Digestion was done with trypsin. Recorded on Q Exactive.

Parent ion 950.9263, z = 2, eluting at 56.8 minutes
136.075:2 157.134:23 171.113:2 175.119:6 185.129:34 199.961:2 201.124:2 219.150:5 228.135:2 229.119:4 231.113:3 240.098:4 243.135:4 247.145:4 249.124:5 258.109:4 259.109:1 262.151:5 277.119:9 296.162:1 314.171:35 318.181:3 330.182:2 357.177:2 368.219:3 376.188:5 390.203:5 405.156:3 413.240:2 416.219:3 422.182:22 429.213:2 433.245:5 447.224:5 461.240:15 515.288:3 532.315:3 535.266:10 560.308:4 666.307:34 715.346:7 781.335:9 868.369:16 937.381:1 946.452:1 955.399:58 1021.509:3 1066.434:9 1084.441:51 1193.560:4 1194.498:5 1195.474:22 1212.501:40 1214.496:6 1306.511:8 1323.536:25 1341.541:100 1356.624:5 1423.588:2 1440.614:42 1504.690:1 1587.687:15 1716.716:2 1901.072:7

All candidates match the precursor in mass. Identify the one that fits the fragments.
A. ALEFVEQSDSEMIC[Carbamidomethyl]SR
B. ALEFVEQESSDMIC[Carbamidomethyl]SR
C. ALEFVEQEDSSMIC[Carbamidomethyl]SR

The answer is B. The number of matched b and y ions is 15 for A, 19 for B and 17 for C.

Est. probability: 99%
Ion assignments:
mz,ion
175.119,y1 +R
262.151,y2 +S
422.182,y3 +C[Carbamidomethyl]
535.266,y4 +I
666.307,y5 +M
781.335,y6 +D
868.369,y7 +S
955.399,y8 +S
1084.441,y9 +E
1212.501,y10 +Q
1341.541,y11 +E
1440.614,y12 +V
1587.687,y13 +F
1716.716,y14 +E
185.129,b2 +AL
314.171,b3 +E
461.240,b4 +F
560.308,b5 +V
946.452,b8 +EQE
405.156,y3-17
937.381,y8-18
1066.434,y9-18
1194.498,y10-18
1195.474,y10-17
1323.536,y11-18
1423.588,y12-17
296.162,b3-18
157.134,a2
433.245,a4
532.315,a5
201.124,int VE-28
219.150,int FV-28
229.119,int VE
240.098,int EQ-18
243.135,int LE
247.145,int FV
249.124,int EF-28
258.109,int EQ
259.109,int EF-18
277.119,int EF
357.177,int VEQ
376.188,int EFV
390.203,int LEF